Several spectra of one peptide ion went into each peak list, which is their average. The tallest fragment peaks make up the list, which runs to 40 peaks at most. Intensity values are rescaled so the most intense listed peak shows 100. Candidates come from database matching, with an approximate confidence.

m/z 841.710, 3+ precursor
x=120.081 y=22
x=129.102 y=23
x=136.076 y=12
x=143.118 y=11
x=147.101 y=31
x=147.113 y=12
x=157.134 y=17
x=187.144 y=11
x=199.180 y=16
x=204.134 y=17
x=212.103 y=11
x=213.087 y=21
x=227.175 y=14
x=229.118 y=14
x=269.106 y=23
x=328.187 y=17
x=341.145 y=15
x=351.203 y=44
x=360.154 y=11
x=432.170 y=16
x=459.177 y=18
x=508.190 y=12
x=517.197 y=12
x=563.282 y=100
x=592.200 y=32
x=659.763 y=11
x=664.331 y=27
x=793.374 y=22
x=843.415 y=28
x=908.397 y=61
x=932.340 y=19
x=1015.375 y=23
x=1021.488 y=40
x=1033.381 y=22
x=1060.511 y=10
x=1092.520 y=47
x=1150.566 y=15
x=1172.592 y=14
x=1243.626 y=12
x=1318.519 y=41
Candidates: {"MHYC(cam)PNETIDGIAIDETPDFGK": "near certain"}
Share of listed intensity explained: 77% | Cleavages seen: 15 of 21
Peaks accounted for: 120.08 -> Imm-F; 129.10 -> y1-H2O; 136.08 -> Imm-Y; 147.11 -> y1; 204.13 -> y2; 212.10 -> int PN; 213.09 -> int PD; 229.12 -> int ID; 269.11 -> b2; 341.15 -> int PNE; 351.20 -> y3; 360.15 -> int PDF; 432.17 -> b3; 508.19 -> b8-H2O^2; 517.20 -> b8^2; 563.28 -> y5; 592.20 -> b4; 659.76 -> b11^2; 664.33 -> y6; 793.37 -> y7; 908.40 -> y8; 932.34 -> b7; 1015.38 -> b8-H2O; 1021.49 -> y9; 1033.38 -> b8; 1092.52 -> y10; 1318.52 -> b11

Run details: The sample was prepared from Escherichia coli. Peptide fragmentation: HCD.